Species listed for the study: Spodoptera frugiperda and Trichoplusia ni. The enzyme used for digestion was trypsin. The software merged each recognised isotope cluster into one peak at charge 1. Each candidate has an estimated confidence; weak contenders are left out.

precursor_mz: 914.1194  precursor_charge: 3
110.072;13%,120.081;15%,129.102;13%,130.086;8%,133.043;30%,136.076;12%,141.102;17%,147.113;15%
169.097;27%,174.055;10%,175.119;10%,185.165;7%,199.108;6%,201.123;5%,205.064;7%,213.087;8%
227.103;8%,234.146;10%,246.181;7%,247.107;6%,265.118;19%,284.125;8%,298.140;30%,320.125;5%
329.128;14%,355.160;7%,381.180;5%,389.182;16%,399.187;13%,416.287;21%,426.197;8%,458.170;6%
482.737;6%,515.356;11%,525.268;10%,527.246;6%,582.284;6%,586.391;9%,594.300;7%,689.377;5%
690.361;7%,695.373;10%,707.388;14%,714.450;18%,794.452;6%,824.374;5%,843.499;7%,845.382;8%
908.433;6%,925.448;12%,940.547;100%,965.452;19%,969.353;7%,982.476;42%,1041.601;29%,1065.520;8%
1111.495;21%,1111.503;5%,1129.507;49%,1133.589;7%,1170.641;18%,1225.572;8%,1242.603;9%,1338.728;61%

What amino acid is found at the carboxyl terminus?
Lysine, K.

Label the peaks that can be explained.
147.113 -> y1 | 246.181 -> y2 | 416.287 -> y4 | 515.356 -> y5 | 586.391 -> y6 | 714.450 -> y8 | 843.499 -> y9 | 940.547 -> y10 | 1041.601 -> y11 | 1170.641 -> y12 | 1338.728 -> y14 | 594.300 -> b5 | 707.388 -> b6 | 925.448 -> b7 | 982.476 -> b8 | 1129.507 -> b9 | 1242.603 -> b10 | 129.102 -> y1-H2O | 130.086 -> y1-NH3 | 1065.520 -> y20-NH3^2 | 689.377 -> b6-H2O | 690.361 -> b6-NH3 | 965.452 -> b8-NH3 | 482.737 -> b8-H2O^2 | 1111.503 -> b9-H2O | 1225.572 -> b10-NH3 | 908.433 -> parent-NH3^3 | 141.102 -> internal PA-CO | 169.097 -> internal PA | 199.108 -> internal TP | 205.064 -> internal GM[Oxidation] | 227.103 -> internal PE | 284.125 -> internal PEG | 298.140 -> internal PAE | 329.128 -> internal C[Carbamidomethyl]PA | 355.160 -> internal PEGA | 389.182 -> internal LW[Dioxidation]G | 399.187 -> internal PAET | 426.197 -> internal PEGAA | 458.170 -> internal C[Carbamidomethyl]PAE | 525.268 -> internal PEGAAV | 110.072 -> H immonium | 133.043 -> C(cam) immonium

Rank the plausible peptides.
QLHNTLW[Dioxidation]GM[Oxidation]IC[Carbamidomethyl]PAETPEGAAVGLVK
Certainty: probable

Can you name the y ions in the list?
y1, y2, y4, y5, y6, y8, y9, y10, y11, y12 and y14.

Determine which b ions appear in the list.
b5, b6, b7, b8, b9 and b10.